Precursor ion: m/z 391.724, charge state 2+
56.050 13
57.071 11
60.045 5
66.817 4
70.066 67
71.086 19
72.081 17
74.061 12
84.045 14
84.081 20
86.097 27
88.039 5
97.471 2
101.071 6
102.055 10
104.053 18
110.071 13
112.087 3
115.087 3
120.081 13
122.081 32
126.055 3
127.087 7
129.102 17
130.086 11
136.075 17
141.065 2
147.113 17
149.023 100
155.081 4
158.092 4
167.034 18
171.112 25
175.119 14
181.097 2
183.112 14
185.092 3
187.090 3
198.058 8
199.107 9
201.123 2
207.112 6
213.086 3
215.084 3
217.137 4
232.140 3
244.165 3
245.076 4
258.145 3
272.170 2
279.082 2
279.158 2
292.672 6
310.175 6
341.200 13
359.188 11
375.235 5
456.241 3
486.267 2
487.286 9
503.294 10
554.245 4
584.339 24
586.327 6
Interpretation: TPPPGSVK
Match probability: 60%
Next best: other (prob. 40%)
Precursor neutral mass: 781.433 Da
Assigned peaks: {"imm(S)": 60.045, "imm(P)": 70.066, "imm(V)": 72.081, "a1": 74.061, "imm(K-17)": 84.081, "y1-18": 129.102, "y1-17": 130.086, "y1": 147.113, "a2": 171.112, "b2-18": 181.097, "b2": 199.107, "y6(2+)": 292.672, "y7(2+)": 341.200, "y5": 487.286, "y6": 584.339}

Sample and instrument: Source species: Mus musculus. Recorded for this sample: genotype: wild type. Proteins were subjected to digestion with trypsin. Acquired on Q Exactive Plus with HCD.